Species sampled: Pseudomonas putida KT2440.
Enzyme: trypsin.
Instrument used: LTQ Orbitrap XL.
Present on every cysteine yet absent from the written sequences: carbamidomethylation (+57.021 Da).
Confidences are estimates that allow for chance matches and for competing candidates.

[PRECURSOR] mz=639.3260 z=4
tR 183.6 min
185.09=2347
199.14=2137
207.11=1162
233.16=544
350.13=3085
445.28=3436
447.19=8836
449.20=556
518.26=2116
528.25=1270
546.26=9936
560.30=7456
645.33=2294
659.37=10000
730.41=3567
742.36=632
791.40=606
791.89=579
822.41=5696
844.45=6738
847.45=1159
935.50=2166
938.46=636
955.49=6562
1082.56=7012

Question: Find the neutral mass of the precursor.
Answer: Neutral mass = 4 × (m/z − 1.00728) = 2553.275 Da.

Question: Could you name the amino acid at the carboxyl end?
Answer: The residue is lysine (K).

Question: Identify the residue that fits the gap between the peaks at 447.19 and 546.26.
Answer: They sit 99.07 apart, and that matches valine (V) (residue mass 99.07).

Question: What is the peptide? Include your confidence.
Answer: PSFDVVSELDKHEVQNAVDNAIK (prob. 99%)

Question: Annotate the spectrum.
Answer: 185.09 b2; 199.14 int VV; 350.13 int SFD; 445.28 y4; 447.19 b4; 518.26 a5; 528.25 b5-H2O; 546.26 b5; 560.30 y5; 645.33 b6; 659.37 y6; 730.41 y7; 742.36 b13(2+); 791.89 b14(2+); 844.45 y8; 847.45 y15(2+); 955.49 y17(2+)

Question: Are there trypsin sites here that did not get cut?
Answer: 1, namely after K11.

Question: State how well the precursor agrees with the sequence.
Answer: The error is +1.5 ppm, given a calculated m/z of 639.3251.

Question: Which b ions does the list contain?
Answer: b2, b4, b5, b6, b13 and b14.

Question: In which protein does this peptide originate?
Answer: Nucleotide-binding protein PP_1352 (PP_1352, P59560), residues 2 to 24.